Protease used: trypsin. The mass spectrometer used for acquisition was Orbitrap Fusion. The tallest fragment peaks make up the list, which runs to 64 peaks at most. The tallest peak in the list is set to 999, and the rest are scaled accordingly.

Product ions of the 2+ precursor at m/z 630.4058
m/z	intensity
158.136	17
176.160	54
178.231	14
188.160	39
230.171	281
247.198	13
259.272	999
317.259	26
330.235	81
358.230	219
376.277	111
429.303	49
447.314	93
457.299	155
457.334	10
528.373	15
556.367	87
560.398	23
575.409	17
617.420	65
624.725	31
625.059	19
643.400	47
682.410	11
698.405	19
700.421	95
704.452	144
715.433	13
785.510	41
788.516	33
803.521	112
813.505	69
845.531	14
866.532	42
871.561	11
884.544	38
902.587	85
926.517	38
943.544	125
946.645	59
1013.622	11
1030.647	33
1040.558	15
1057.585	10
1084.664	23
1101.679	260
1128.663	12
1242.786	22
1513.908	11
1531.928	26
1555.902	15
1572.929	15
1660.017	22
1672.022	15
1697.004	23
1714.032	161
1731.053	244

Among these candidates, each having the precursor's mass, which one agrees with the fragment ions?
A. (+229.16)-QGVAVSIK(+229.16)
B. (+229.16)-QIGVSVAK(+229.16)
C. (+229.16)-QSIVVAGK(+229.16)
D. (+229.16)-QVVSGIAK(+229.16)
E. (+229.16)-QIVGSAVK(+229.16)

Best fit: D
Counting the matched b and y ions gives 4 for A, 6 for B, 4 for C, 14 for D and 4 for E.

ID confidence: 0.99
Annotated peaks:
- 230.17: cleaved tag
- 330.24: a1
- 358.23: b1
- 376.28: y1
- 429.30: a2
- 447.31: y2
- 457.30: b2
- 528.37: a3
- 556.37: b3
- 560.40: y3
- 617.42: y4
- 643.40: b4
- 682.41: b5-H2O
- 700.42: b5
- 704.45: y5
- 785.51: y6-H2O
- 803.52: y6
- 813.51: b6
- 866.53: b7-H2O
- 884.54: b7
- 902.59: y7